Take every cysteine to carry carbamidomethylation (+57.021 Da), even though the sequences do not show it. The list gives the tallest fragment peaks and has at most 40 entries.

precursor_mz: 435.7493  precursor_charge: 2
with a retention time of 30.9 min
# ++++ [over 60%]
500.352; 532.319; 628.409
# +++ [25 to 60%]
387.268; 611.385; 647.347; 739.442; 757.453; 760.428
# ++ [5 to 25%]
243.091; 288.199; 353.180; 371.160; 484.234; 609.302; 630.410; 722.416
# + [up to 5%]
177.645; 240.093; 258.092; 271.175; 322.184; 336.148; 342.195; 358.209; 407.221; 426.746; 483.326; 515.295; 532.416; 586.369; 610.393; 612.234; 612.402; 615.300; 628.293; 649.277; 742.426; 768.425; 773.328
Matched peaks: y2 +LR (288.199) | y3 +V (387.268) | y4 +L (500.352) | y5 +Q (628.409) | y6 +E (757.453) | b2 +[Acetyl]-AE (243.091) | b3 +Q (371.160) | b4 +L (484.234) | y2-NH3 (271.175) | y4-NH3 (483.326) | y5-NH3 (611.385) | y6-H2O (739.442) | p-H2O²⁺ (426.746)
Candidate: [Acetyl]-AEQLVLR
Estimated confidence: almost certain
Error: -14.9 ppm
Share of listed intensity explained: 63%
From protein: Guanine nucleotide-binding protein subunit beta-like protein (PDIGIT_LOCUS3301, A0A9W4U5K9)
Residues: 2-8
Observed mass: 869.484 Da
Residues whose order the peaks leave open: L6-R7

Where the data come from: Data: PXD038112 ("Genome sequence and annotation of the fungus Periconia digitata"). Material from Periconia digitata was analysed. The sample: strain: Y3 (CNCM I-4278); material: mycelium. For digestion, trypsin was used. Measured on timsTOF Pro.